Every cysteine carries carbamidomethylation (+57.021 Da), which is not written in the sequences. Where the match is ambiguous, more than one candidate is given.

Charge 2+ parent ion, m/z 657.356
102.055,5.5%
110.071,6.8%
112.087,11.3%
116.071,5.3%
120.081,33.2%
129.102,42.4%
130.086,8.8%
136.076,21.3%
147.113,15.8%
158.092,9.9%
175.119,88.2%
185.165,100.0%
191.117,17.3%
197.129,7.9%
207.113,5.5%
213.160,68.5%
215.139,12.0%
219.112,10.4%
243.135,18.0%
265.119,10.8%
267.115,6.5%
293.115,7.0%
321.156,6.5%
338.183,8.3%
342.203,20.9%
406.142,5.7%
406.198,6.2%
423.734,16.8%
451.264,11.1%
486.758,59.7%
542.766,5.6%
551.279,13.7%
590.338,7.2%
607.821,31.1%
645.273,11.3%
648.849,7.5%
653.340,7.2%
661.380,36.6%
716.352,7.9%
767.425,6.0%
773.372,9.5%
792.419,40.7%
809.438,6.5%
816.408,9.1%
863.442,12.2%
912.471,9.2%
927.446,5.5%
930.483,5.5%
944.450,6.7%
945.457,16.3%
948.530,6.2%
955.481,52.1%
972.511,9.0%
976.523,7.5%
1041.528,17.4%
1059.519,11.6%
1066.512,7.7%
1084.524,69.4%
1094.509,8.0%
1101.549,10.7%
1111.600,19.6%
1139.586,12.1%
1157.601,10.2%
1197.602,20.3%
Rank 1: VLEYMARLYR
Confidence in the match: confident
Mods: none
Molecular formula: C60H96N16O15S
Monoisotopic mass: 1312.6962 Da
Matched intensity: 72%
Precursor neutral mass: 1312.697 Da
Fragment ions:
185.165 a(2)
175.119 y(1)
1084.524 y(8)-NH3
213.160 b(2)
486.758 y(7)(2+)
955.481 y(7)-NH3
792.419 y(6)-NH3
661.380 y(5)-NH3
607.821 y(9)(2+)
136.076 immonium Y
342.203 b(3)
1197.602 y(9)-NH3
1111.600 a(9)
243.135 LE internal
551.279 y(8)(2+)
863.442 b(7)
1139.586 b(9)
215.139 LE-CO internal
112.087 immonium R-NH3
451.264 y(3)
265.119 EY-CO internal
1101.549 y(8)
158.092 y(1)-NH3
972.511 y(7)
338.183 y(2)
648.849 precursor-NH3(2+)
976.523 b(8)
590.338 y(4)-NH3
293.115 EY internal
321.156 y(2)-NH3
809.438 y(6)
406.198 LEY internal
948.530 a(8)
542.766 y(8)-NH3(2+)
102.055 immonium E

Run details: Sample details: run type: standard. The data were collected using HCD fragmentation. Origin: chemical peptide synthesis.